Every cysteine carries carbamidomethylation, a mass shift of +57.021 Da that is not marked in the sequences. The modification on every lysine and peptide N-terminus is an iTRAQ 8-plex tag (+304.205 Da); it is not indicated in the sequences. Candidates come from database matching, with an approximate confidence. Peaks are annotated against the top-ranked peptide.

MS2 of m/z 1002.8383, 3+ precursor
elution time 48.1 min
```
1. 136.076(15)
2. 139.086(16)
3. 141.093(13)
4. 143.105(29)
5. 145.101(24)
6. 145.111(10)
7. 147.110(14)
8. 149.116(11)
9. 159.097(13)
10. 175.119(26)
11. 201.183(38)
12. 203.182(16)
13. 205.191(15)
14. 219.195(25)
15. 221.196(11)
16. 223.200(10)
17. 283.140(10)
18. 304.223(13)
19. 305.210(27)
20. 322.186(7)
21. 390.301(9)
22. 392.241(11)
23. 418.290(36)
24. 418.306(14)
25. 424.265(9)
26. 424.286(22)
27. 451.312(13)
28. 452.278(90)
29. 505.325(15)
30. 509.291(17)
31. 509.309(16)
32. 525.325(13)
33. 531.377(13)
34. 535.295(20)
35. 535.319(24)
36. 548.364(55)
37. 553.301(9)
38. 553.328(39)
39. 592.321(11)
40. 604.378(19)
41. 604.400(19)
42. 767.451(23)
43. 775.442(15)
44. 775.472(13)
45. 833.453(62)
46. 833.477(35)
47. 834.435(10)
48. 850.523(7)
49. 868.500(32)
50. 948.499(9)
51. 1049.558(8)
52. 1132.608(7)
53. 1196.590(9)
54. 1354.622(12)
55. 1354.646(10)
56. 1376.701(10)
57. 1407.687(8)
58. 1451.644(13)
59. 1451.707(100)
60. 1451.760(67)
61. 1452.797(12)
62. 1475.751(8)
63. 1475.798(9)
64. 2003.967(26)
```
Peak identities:
mz,ion
548.364,y2
868.500,b5
305.210,intact tag
767.451,b4
604.400,b3
136.076,imm. Y
505.325,b2
451.312,y1
392.241,b1
Assignment: SLVYTPDYDSFTLDSYTWPK, good, 90%
Theoretical neutral mass: 3005.5160 Da; Matched intensity: 16%; Backbone bonds with an ion: 7 of 19; Taxon: Felis catus; Residues the ladder does not order: P6-W18

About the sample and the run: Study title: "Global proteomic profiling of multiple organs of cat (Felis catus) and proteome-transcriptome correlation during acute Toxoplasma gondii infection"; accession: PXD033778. The biological material was derived from Felis catus. Conditions of this sample: time: 7 days post-infection. Cleaved with trypsin. Instrument = TripleTOF 5600.